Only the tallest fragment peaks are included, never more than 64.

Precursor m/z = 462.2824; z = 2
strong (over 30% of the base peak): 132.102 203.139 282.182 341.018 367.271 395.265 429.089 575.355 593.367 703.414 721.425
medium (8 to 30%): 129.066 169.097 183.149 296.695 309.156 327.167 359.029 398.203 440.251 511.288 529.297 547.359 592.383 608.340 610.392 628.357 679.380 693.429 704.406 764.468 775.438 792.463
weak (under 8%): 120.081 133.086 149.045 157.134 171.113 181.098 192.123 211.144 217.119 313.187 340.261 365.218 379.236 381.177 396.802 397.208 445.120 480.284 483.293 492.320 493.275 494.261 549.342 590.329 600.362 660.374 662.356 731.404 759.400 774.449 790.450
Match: LPALPTQAL
Assignment confidence: good
Close rivals: PLALPTQAL (speculative)
These differ by one swap of neighbours.
Modifications: none
Calculated monoisotopic mass: 922.5488 Da
Intensity explained: 67%
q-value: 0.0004
From protein: FERM domain-containing protein 4A (FRMD4A, Q9P2Q2)
Taxon: Homo sapiens
Residues the ladder does not order: L1-P2
Peaks accounted for for the first candidate: {"132.102": "y1", "169.097": "int PA", "183.149": "a2", "203.139": "y2", "211.144": "b2", "282.182": "b3", "309.156": "int PTQ-H2O", "313.187": "y3-H2O", "327.167": "int PTQ", "367.271": "a4", "379.236": "int PALP", "395.265": "b4", "398.203": "int PTQA", "440.251": "int LPTQ", "480.284": "int PALPT", "492.320": "b5", "511.288": "y5-H2O", "529.297": "y5", "575.355": "b6-H2O", "593.367": "b6", "608.340": "int PALPTQ", "693.429": "a7", "703.414": "b7-H2O", "721.425": "b7", "764.468": "a8", "774.449": "b8-H2O", "775.438": "b8-NH3", "792.463": "b8"}

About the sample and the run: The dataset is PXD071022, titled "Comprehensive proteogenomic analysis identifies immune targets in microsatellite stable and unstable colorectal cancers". The sample derives from Homo sapiens. Sample conditions: material: primary tumor tissue (colon); clinical group: colorectal adenocarcinoma; extract: HLA class I peptides (W6/32 immunoprecipitation). The peptides were analyzed without enzymatic digestion. MS instrument: Orbitrap Ascend.